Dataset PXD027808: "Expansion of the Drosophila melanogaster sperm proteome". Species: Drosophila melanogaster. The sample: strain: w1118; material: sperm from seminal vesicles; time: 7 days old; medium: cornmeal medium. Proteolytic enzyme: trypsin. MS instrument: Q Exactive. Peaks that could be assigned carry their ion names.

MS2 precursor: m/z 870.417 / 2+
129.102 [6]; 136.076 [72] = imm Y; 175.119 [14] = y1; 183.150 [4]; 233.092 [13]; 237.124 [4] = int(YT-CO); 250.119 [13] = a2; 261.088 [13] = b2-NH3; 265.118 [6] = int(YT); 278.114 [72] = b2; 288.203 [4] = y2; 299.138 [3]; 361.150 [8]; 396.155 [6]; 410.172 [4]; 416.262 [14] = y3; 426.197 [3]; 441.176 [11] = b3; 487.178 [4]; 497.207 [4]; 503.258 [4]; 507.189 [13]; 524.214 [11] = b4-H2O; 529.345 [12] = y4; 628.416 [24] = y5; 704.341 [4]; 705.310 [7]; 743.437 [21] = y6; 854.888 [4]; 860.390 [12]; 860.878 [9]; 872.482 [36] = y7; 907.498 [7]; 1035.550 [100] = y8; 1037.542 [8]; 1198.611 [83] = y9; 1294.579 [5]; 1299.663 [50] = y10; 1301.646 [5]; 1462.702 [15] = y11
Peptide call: YNYTYYEDVIQIR, 99%
Theoretical neutral mass: 1738.8203 Da; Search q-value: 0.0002; Source protein: Dynein-1, subspecies f (Dhc98D, Q9VAV5); Protein positions: 1495-1507; Protein's organism: Drosophila melanogaster; Order taken from the database: Y1-N2